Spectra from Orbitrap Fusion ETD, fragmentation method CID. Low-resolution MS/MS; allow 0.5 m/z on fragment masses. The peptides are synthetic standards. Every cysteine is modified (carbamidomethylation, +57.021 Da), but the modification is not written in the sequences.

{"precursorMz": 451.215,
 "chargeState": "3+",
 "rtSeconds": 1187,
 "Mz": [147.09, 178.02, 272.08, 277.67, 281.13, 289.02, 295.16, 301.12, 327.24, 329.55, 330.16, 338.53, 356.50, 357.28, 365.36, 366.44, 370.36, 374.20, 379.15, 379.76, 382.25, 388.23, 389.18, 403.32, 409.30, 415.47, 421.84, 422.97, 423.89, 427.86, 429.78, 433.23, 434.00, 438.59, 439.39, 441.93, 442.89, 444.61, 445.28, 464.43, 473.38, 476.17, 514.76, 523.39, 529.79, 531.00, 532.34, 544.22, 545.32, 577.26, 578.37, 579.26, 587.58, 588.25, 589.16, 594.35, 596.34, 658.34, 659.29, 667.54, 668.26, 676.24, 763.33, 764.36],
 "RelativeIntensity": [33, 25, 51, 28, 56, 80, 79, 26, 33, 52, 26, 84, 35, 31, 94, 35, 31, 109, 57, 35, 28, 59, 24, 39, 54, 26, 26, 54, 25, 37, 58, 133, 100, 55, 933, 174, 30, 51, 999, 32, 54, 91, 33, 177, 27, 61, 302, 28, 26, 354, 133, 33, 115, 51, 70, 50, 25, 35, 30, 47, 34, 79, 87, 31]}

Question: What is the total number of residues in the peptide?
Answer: 11 residues in total.

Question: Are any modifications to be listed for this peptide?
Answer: None to report.

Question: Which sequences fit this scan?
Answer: CQYHSVTSLEK 99%

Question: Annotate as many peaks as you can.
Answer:
  445.28 prec-H2O+++
  577.26 y5
  532.34 y9++
  523.39 y9-H2O++
  578.37 y5 iso1
  476.17 y4
  763.33 y7
  338.53 b5++ or y6++
  289.02 b2
  589.16 b4
  438.59 b7++
  147.09 y1
  764.36 y7 iso1
  382.25 y7++
  596.34 y10++

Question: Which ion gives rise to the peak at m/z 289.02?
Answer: The signal at m/z 289.02 corresponds to b2, namely the first 2 residues (CQ), charge 1+.

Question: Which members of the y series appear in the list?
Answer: y1, y4, y5, y7, y9 and y10.

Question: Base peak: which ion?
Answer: The annotation at m/z 445.28 is prec-H2O+++, which stands for the whole peptide after loss of water.